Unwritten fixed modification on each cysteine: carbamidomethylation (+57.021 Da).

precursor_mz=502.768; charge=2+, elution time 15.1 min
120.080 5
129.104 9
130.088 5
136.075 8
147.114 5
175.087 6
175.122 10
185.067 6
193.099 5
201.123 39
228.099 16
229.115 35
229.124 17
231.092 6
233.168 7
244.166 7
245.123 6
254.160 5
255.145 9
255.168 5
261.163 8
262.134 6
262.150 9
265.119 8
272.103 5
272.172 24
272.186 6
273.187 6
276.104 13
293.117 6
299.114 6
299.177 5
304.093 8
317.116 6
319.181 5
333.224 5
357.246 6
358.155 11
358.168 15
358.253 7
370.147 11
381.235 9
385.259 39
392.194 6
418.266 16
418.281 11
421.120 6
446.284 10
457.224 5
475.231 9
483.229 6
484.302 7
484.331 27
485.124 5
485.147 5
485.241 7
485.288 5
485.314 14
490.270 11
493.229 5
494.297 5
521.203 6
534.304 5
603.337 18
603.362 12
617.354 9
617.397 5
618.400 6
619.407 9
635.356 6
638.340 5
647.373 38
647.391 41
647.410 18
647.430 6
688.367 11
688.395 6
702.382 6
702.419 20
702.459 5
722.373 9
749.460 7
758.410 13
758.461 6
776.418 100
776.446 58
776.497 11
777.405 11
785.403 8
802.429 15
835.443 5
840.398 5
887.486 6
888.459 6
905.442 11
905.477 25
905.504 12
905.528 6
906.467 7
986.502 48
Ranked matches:
1) VEEYVLPR 90%
Mods: none
Formula: C46H73N11O14
Calculated monoisotopic mass: 1003.5338 Da
Backbone bonds with an ion: 7 of 7
From protein: TEP1-F (C7M84_007739, A0A3R7MMK2)
Location: 221-228
Taxon: Penaeus vannamei
Measured neutral mass: 1003.521 Da
Order not shown by the fragments: none
Explained peaks: y6 at 776.42, y5 at 647.39, y3 at 385.26, a2 at 201.12, b2 at 229.12, y4 at 484.33, y7 at 905.48, y2 at 272.17, y6-H2O at 758.41, b3 at 358.16, y1 at 175.12, y2-NH3 at 255.15, immonium Y at 136.08, y7-NH3 at 888.46, y2-H2O at 254.16

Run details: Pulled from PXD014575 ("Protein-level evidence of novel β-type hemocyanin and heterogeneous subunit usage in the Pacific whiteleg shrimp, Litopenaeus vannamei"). organism=Penaeus vannamei. The study asks whether hemocyanin isoforms predicted from the genome of the Pacific whiteleg shrimp, including a β-type subunit, are present as proteins, and how they are arranged in hexamer and dodecamer oligomers. Hemocyanin oligomer fractions from shrimp hemolymph were separated by size-exclusion HPLC, and each fraction was analysed by LC-MS/MS to identify its subunit isoforms. The sample: material: hemolymph. The proteins were cleaved with trypsin. MS/MS acquired on TripleTOF 5600.